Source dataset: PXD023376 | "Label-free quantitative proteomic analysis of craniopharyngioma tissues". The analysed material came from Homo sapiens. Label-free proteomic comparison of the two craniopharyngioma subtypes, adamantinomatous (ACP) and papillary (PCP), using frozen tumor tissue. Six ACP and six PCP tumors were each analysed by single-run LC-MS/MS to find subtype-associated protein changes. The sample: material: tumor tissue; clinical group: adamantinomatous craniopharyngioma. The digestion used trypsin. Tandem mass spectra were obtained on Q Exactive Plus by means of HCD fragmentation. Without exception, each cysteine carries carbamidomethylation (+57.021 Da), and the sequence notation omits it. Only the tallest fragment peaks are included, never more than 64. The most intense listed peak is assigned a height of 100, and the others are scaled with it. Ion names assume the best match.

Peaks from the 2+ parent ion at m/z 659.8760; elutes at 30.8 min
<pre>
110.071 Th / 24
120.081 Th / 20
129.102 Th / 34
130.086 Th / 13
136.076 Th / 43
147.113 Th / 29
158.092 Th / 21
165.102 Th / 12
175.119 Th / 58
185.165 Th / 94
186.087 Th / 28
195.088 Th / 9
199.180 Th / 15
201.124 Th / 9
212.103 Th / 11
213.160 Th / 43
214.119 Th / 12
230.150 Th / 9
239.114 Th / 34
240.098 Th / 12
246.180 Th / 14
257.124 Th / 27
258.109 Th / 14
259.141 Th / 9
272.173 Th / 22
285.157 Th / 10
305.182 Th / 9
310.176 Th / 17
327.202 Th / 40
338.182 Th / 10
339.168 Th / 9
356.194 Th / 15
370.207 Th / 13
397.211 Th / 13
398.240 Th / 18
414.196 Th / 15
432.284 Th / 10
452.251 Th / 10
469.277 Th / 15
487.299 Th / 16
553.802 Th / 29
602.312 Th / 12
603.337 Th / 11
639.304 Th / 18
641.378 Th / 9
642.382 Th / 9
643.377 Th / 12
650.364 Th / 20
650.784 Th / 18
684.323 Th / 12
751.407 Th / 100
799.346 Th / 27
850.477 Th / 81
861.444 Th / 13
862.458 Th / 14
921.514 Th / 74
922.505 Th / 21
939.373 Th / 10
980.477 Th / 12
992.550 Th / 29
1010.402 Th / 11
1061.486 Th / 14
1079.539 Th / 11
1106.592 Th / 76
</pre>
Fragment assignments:
y1 +R 175.119
y2 +P 272.173
y4 +SK 487.299
y5 +Y 650.364
y6 +T 751.407
y7 +V 850.477
y8 +A 921.514
y9 +A 992.550
y10 +N 1106.592
y10²⁺ 553.802
y11²⁺ +V 603.337
b2 +LV 213.160
b3 +N 327.202
b4 +A 398.240
b5 +A 469.277
y1-NH3 158.092
b3-NH3 310.176
b5-NH3 452.251
a2 185.165
internal-NA 186.087
internal-VT 201.124
internal-VN 214.119
internal-NAA 257.124
internal-VNA 285.157
internal-VNAA 356.194
immonium Y 136.076
Ranking:
1) LVNAAVTYSKPR [0.99]
Molecular formula: C59H99N17O17
Explained intensity: 62%
Taxon: Homo sapiens
Precursor neutral mass: 1317.737 Da